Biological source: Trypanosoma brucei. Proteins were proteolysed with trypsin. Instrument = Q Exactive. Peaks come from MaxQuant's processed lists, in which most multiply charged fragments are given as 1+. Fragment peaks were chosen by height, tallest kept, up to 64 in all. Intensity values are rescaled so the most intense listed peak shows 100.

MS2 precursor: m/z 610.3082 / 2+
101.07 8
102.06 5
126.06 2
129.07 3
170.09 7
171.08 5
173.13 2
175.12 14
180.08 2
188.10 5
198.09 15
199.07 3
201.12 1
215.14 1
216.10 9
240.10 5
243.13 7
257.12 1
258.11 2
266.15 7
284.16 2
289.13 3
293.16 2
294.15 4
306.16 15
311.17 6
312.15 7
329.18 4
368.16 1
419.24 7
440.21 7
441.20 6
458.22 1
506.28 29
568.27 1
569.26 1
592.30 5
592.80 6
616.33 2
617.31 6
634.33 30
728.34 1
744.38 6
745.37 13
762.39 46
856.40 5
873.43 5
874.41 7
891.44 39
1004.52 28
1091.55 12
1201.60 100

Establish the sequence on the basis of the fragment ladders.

Neutral precursor mass: 1218.602 Da, from m/z 610.3082 at charge 2+.

From the C-terminus, the y series, with water plus one proton (19.018) as its origin:
y1 175.12: +156.10 = R
y2 306.16: +131.04 = M
y3 419.24: +113.08 = L/I
y4 506.28: +87.04 = S
y5 634.33: +128.05 = Q
y6 762.39: +128.06 = Q
y7 891.44: +129.05 = E
y8 1004.52: +113.08 = L/I
y9 1091.55: +87.03 = S
Remaining mass between the last y ion and MH+: 128.06 = Q

For the b series, read from the N-terminus and start from a proton (1.007):
b2 216.10: +215.09 = a gap that fits N + T, or Q + S (order open)
b3 329.18: +113.08 = L/I
b4 458.22: +129.04 = E

Match: QSLEQQSLMR, calculated mass 1218.603 Da. The mass differences alone cannot distinguish L from I.

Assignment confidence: very high
Fragment matches: y6+ 762.39, y7+ 891.44, y5+ 634.33, y4+ 506.28, y8+ 1004.52, b2-H2O+ 198.09, y2+ 306.16, y1+ 175.12, y6-NH3+ 745.37, y9+ 1091.55, b2+ 216.10, a1+ 101.07, b4-H2O+ 440.21, b3-NH3+ 312.15, internal LE 243.13, y7-NH3+ 874.41, y3+ 419.24, y6-H2O+ 744.38, y5-NH3+ 617.31, b3-H2O+ 311.17, b4-NH3+ 441.20, y7-H2O+ 873.43, internal EQ-H2O 240.10, E immonium 102.06, a2+ 188.10, b3+ 329.18, b2-NH3+ 199.07, y2-NH3+ 289.13, internal EQ 258.11, internal SL-CO 173.13, y5-H2O+ 616.33, internal LE-CO 215.14, b5-H2O+ 568.27, b4+ 458.22, internal QQ 257.12, internal SL 201.12